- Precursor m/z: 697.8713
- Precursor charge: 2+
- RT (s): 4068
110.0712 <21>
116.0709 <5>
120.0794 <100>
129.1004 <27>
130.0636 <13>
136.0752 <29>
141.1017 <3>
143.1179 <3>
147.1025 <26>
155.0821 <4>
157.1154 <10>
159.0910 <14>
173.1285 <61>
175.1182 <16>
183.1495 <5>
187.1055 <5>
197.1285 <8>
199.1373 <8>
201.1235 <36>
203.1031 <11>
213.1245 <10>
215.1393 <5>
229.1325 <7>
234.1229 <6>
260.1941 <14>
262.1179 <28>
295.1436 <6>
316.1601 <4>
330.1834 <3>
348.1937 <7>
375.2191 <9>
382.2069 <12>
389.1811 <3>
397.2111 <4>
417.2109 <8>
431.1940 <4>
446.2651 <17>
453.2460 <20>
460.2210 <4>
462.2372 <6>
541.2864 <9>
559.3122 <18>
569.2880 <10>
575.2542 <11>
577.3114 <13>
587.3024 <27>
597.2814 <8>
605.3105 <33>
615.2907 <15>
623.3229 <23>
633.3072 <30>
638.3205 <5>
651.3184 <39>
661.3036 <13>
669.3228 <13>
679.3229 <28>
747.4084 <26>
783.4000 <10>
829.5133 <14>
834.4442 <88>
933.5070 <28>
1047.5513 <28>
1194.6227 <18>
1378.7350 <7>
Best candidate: SLFNVSGMIADLK (99%)
Monoisotopic mass: 1393.7275 Da | Share of listed intensity explained: 44% | Cleavages seen: 8 of 12 | Stretches of unproven order: S1-L2, G7-I9, L12-K13
Assigned peaks:
- F immonium, 120.0794
- a2, 173.1285
- b2, 201.1235
- FN-28 internal, 234.1229
- y2, 260.1941
- FN internal, 262.1179
- b3-18, 330.1834
- b3, 348.1937
- y3, 375.2191
- MIAD internal, 431.1940
- y4, 446.2651
- b4, 462.2372
- y7, 747.4084
- y8, 834.4442
- y9, 933.5070
- y10, 1047.5513
- y11, 1194.6227

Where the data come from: The proteins underwent trypsin digestion.